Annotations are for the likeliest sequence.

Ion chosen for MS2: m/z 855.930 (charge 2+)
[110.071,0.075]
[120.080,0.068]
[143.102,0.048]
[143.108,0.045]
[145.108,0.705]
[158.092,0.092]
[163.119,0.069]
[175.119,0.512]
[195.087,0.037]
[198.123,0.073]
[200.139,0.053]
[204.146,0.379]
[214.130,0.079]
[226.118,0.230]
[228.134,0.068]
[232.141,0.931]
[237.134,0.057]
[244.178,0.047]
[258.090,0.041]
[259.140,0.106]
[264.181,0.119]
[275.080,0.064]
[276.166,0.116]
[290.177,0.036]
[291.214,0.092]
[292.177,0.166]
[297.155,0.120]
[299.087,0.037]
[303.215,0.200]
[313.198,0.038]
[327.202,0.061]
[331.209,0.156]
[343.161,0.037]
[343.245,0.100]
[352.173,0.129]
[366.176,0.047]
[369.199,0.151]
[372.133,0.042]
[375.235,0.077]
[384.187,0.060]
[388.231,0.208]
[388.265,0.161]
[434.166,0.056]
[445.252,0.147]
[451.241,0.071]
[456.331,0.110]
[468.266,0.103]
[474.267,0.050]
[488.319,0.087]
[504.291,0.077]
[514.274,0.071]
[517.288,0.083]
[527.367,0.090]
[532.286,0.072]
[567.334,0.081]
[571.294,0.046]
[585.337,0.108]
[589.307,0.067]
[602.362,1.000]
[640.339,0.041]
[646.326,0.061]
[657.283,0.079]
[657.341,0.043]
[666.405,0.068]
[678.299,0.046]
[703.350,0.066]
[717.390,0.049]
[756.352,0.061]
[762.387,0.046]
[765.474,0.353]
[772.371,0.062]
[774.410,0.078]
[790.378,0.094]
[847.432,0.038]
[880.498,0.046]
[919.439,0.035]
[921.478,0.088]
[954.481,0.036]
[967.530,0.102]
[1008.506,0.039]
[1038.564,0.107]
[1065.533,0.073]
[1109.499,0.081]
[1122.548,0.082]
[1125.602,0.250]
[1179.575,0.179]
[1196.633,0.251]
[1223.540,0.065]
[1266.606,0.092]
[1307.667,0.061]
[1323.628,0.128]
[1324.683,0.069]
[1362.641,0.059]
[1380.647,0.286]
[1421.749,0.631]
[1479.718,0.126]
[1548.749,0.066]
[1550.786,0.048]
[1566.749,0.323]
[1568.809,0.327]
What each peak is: 120.080 -> immonium F, 145.108 -> intact tag, 158.092 -> y1-NH3+, 175.119 -> y1+, 200.139 -> int(NL-CO), 204.146 -> a1+, 228.134 -> int(NL), 232.141 -> b1+, 259.140 -> y2-NH3+, 276.166 -> y2+, 303.215 -> a2+, 313.198 -> b2-H2O+, 327.202 -> int(NLV), 331.209 -> b2+, 343.161 -> int(DNL), 375.235 -> y3+, 388.231 -> b3+, 434.166 -> int(FGDN), 445.252 -> b4+, 488.319 -> y4+, 504.291 -> a5+, 514.274 -> b5-H2O+, 532.286 -> b5+, 571.294 -> b6-H2O+, 585.337 -> y5-NH3+, 589.307 -> b6+, 602.362 -> y5+, 646.326 -> b7+, 703.350 -> b8+, 717.390 -> y6+, 762.387 -> a9+, 772.371 -> b9-H2O+, 774.410 -> y7+, 790.378 -> b9+, 919.439 -> b10-H2O+, 921.478 -> y8+, 1008.506 -> y9+, 1065.533 -> y10+, 1109.499 -> b12+, 1122.548 -> y11+, 1179.575 -> y12+, 1223.540 -> b13+, 1266.606 -> y13+, 1323.628 -> y14+, 1362.641 -> y15-H2O+, 1380.647 -> y15+, 1479.718 -> y16+
Proposed peptide: (+144.10)-SVGGSGGGSFGDNLVTR
P(correct): 0.99
Lower-ranked matches: none close
Modified residues: an iTRAQ 4-plex tag on the N-terminus | Monoisotopic mass: 1709.8455 Da | Order taken from the database: none

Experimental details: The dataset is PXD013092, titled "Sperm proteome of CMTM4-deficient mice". Source species: Mus musculus. Sample details: material: sperm; itraq mix: Cmtm4 knockout and wild type. The proteins had been digested by trypsin. Instrument of acquisition: Q Exactive.